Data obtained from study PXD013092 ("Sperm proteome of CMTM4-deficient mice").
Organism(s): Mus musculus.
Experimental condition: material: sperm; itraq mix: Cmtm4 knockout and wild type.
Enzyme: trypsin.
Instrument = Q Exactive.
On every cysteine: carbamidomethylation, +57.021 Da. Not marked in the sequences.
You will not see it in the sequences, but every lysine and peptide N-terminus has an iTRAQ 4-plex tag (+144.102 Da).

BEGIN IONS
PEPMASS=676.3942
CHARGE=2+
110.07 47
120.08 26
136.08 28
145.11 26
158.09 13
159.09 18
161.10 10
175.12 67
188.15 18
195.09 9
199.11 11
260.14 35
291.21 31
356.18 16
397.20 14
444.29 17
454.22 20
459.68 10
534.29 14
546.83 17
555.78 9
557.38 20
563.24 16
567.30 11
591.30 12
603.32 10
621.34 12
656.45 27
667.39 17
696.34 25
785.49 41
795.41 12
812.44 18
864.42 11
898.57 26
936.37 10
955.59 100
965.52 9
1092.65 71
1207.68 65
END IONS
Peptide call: DHGLEVLGLVR [very high]
Molecular formula: C57[13C]3H102N17[15N]O17; Precursor mass error: -0.2 ppm; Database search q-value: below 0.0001; Order taken from the database: L9-V10
Peaks accounted for: y1 175.12, y4 444.29, y5 557.38, y6 656.45, y7 785.49, y8 898.57, y9 955.59, y10 1092.65, y10 2+ 546.83, b1 260.14, b2 397.20, b3 454.22, b4 567.30, b5 696.34, b6 795.41, b8 965.52, y1-NH3 158.09, p-H2O 2+ 667.39, internal HG 195.09, immonium H 110.07, tag ion 145.11